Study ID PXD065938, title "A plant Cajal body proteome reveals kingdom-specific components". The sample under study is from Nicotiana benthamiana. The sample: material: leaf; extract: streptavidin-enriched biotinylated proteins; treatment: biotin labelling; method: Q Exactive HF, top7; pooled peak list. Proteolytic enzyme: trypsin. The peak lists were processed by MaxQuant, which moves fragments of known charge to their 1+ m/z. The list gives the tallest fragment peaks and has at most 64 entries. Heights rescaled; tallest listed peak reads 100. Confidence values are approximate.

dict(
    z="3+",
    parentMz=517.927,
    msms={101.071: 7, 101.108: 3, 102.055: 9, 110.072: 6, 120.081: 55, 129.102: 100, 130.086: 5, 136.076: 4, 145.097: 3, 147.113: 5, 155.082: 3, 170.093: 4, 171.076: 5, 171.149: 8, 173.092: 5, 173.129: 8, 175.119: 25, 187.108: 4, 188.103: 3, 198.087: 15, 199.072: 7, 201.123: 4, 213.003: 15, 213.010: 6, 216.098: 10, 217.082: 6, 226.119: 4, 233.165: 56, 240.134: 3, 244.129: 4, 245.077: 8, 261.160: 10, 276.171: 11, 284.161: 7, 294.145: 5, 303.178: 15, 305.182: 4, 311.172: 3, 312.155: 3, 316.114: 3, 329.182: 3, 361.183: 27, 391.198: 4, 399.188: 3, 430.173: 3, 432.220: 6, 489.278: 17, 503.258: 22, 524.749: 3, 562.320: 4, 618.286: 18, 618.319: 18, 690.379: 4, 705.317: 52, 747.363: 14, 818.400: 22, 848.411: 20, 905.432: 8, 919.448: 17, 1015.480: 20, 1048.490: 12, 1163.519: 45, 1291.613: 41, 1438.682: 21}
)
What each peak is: 101.108 = immonium K, 102.055 = immonium E, 120.081 = immonium F, 145.097 = int. AT-28, 155.082 = int. AT-18, 173.092 = int. AT, 175.119 = y1, 217.082 = int. DE-28, 233.165 = a2, 244.129 = b4-17^2, 245.077 = int. DE, 261.160 = b2, 276.171 = int. FK, 316.114 = int. DEA, 361.183 = y3, 391.198 = int. FKD, 489.278 = y4, 524.749 = y9^2, 618.319 = y5, 747.363 = y6, 848.411 = y7, 919.448 = y8, 1048.490 = y9, 1163.519 = y10, 1291.613 = y11, 1438.682 = y12
Candidate peptides:
- IFKDEATEEKGER (prob. 99%)
Mods: none; Molecular formula: C66H106N18O25; Matched intensity: 51%; Bond coverage: 11 of 12; Order not shown by the fragments: G11-E12